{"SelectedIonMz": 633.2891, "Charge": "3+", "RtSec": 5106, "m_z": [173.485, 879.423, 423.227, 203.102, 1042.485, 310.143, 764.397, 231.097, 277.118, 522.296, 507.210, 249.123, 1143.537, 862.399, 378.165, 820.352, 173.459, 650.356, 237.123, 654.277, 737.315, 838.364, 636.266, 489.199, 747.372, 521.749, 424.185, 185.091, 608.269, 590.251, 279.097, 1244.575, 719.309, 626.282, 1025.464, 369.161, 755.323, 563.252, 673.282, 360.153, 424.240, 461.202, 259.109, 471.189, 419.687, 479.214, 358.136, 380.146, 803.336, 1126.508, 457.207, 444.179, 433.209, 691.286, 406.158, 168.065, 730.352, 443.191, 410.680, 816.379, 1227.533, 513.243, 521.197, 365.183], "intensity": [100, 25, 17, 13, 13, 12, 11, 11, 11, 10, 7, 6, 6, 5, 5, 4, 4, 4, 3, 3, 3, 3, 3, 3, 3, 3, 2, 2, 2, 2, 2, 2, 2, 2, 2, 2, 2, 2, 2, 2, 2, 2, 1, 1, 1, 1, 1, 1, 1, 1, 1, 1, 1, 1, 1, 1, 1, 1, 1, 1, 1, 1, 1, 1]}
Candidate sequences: {"TEFEFTTYDNQVLM[Dioxidation]K": 0.90}
PTMs: dioxidation on M14 | Neutral mass: 1896.845 Da | Residues the ladder does not order: T1-E2, M14-K15
Fragment ions:
310.143 y2
423.227 y3
522.296 y4
650.356 y5
764.397 y6
879.423 y7
1042.485 y8
521.749 y8++
1143.537 y9
1244.575 y10
231.097 b2
378.165 b3
507.210 b4
654.277 b5
755.323 b6
747.372 y6-NH3
862.399 y7-NH3
1025.464 y8-NH3
1126.508 y9-NH3
360.153 b3-H2O
489.199 b4-H2O
636.266 b5-H2O
737.315 b6-H2O
838.364 b7-H2O
203.102 a2
479.214 a4
626.282 a5
249.123 int. FT
259.109 int. EF-H2O
277.118 int. EF
279.097 int. YD
358.136 int. DNQ
380.146 int. TYD
406.158 int. EFE
424.185 int. FEF
457.207 int. DNQV
521.197 int. YDNQ

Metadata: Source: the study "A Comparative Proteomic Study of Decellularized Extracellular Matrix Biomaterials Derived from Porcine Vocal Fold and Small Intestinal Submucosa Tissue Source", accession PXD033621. Source organism: Sus scrofa. Recorded for this sample: material: small intestinal submucosa; treatment: decellularized (commercial). Digestion of the proteins employed trypsin. MS used: Orbitrap Fusion.